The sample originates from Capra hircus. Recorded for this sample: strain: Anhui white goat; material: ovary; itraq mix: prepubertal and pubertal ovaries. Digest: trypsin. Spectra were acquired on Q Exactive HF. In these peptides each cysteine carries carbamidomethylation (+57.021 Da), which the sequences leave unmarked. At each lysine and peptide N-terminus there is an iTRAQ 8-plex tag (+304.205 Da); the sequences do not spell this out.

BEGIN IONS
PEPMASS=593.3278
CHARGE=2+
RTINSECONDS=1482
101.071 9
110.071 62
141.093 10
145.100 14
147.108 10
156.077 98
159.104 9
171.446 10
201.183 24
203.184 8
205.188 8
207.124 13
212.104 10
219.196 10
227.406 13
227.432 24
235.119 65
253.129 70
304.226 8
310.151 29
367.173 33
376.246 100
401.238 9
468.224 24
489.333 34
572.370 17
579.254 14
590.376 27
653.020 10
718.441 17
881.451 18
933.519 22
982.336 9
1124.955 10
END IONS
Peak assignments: 101.07 Imm-Q; 110.07 Imm-H; 156.08 y1; 212.10 GGP internal; 235.12 y2-H2O; 253.13 y2; 310.15 y3; 367.17 y4; 376.25 b1; 468.22 y5; 489.33 b2; 572.37 b3-H2O; 579.25 y6-NH3; 590.38 b3; 718.44 b4; 933.52 b7
Candidates, best first:
* ALTQTGGPH - very high
Modified residues: only the fixed ones
Elemental formula: C44[13C]7H84N15[15N]O16
Mass error: -3.9 ppm
Intensity explained: 74%
Backbone bonds with an ion: 8 of 8
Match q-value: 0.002
Residues whose order the peaks leave open: none